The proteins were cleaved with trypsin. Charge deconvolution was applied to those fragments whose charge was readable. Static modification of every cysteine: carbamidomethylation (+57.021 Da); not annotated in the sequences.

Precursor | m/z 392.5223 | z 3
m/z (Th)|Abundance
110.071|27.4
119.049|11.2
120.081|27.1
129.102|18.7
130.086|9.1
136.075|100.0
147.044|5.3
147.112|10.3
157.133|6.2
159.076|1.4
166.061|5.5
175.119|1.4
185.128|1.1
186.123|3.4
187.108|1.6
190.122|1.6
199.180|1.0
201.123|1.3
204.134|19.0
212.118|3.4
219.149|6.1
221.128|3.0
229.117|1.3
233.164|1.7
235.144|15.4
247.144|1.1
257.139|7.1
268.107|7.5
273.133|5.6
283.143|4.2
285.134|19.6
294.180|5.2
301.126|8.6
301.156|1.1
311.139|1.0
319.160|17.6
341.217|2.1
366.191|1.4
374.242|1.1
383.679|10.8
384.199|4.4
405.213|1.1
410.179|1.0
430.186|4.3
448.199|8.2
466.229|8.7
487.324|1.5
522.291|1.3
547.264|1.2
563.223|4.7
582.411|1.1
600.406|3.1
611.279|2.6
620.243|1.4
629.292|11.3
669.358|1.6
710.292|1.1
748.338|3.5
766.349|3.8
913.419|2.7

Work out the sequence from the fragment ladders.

Precursor m/z 392.5223 at 3+ works out to 1174.545 Da neutral mass.

The y ladder begins at 19.018 (water plus a proton) and is read from the C-terminus:
y1 147.112: +128.094 = K
y2 204.134: +57.022 = G
y3 319.160: +115.026 = possibly D
y4 466.229: +147.069 = F
y5 629.292: +163.063 = Y
y6 766.349: +137.057 = H
y7 913.419: +147.070 = F
Difference between MH+ and the last y ion: 262.13 = a gap, perhaps V + Y

What the steps support is [262.13]FHYF[115.026]GK; they leave the rest open.

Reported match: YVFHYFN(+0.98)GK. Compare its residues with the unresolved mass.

YV weighs 262.132, for the gap of 262.13.
N(+0.98) weighs 115.027, for the gap of 115.026.
Peptide mass: 1174.545 Da (calculated).

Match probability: 0.99
Explained peaks: {"imm(H)": 110.071, "imm(F)": 120.081, "y1-H2O": 129.102, "y1-NH3": 130.086, "imm(Y)": 136.075, "y1": 147.112, "y2-H2O": 186.123, "y2-NH3": 187.108, "y2": 204.134, "internal-VF-CO": 219.149, "a2": 235.144, "internal-VF": 247.144, "internal-FH-CO": 257.139, "internal-YF-CO": 283.143, "internal-FH": 285.134, "internal-YF": 311.139, "y3": 319.160, "y6^2": 383.679, "internal-VFH": 384.199, "internal-FHY": 448.199, "y4": 466.229, "b4": 547.264, "internal-HYFN(+0.98)": 563.223, "y5": 629.292, "y6": 766.349, "y7": 913.419}